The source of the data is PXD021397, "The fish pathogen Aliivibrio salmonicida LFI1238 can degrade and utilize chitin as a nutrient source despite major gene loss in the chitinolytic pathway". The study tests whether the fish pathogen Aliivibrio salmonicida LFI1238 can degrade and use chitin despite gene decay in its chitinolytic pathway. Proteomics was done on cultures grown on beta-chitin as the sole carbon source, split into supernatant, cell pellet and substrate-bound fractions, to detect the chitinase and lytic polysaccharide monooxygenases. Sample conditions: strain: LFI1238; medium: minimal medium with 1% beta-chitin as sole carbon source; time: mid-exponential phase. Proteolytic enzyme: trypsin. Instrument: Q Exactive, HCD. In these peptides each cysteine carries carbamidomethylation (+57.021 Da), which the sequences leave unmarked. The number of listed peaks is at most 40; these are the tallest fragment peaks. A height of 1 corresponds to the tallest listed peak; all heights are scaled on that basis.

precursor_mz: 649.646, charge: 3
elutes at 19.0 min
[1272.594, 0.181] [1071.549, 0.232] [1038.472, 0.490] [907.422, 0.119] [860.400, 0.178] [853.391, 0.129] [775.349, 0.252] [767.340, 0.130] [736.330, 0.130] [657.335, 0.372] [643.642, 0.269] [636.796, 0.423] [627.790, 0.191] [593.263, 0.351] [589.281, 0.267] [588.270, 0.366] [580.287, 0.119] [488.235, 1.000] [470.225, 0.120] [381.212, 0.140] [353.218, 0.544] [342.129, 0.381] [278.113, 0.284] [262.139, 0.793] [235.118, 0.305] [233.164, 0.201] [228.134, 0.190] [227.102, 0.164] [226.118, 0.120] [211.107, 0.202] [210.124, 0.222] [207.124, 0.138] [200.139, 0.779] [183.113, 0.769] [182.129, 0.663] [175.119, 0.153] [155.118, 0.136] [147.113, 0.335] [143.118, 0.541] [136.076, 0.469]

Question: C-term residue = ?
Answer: Residue: lysine (K).

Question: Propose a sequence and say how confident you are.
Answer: {"QVGIYNPHGQTYTPEDK": 0.99}

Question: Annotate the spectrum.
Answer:
136.076 imm(Y)
147.113 y1
200.139 a2
207.124 PH-CO internal
210.124 b2-H2O
211.107 b2-NH3
227.102 PE internal
228.134 b2
235.118 PH internal
262.139 y2
278.113 YN internal
342.129 PED internal
381.212 b4-NH3
470.225 y4-H2O
488.235 y4
588.270 y10++
589.281 y5
627.790 y11-H2O++
636.796 y11++
643.642 p-H2O+++
657.335 b6-H2O
775.349 y13++
853.391 y7
860.400 y15++
1038.472 y9
1272.594 y11

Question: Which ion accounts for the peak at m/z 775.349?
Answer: Peak at m/z 775.349, assigned y13++: the last 13 residues (YNPHGQTYTPEDK), charge 2+.